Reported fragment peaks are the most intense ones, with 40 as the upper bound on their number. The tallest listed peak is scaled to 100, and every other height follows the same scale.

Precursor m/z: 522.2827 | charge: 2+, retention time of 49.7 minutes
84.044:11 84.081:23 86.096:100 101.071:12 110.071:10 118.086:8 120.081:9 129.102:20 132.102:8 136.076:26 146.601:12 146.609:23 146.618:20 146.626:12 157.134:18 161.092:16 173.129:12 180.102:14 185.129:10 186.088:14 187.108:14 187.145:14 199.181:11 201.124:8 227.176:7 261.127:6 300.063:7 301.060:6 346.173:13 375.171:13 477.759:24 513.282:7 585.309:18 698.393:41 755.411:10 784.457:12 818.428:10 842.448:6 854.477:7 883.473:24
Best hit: KMDPLIGQAA
Chance of being right: 99%
PTMs: none
Molecular formula: C45H78N12O14S
Monoisotopic mass: 1042.5481 Da
Precursor error: +2.6 ppm
Share of listed intensity explained: 54%
Backbone bonds with an ion: 6 of 9
Protein's organism: Homo sapiens
Identified fragments: y2 +AA 161.092; y4 +GQ 346.173; b3 +KMD 375.171; b5 +PL 585.309; b6 +I 698.393; b7 +G 755.411; b8 +Q 883.473; b9 2+ +A 477.759; precursor-H2O 2+ 513.282; GQ internal 186.088; LI-CO internal 199.181; LI internal 227.176; imm(Q-NH3) 84.044; imm(K-NH3) 84.081; imm(L/I) 86.096; imm(Q) 101.071

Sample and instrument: The specimen is from Homo sapiens. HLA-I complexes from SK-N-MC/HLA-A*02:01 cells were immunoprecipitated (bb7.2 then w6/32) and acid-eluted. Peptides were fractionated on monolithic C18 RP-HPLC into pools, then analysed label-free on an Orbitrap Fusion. The sample: run type: fraction series; strain: SK-N-MC expressing HLA-A*02:01; material: cells; health: Ewing sarcoma; treatment: interferon gamma; dose: 100 IU/mL; time: 24 h; extract: HLA class I peptides (bb7.2 immunoprecipitation); fraction: 6. There was no protease digestion in this experiment. The peptide ions were fragmented by HCD; the mass spectrometer was Orbitrap Fusion.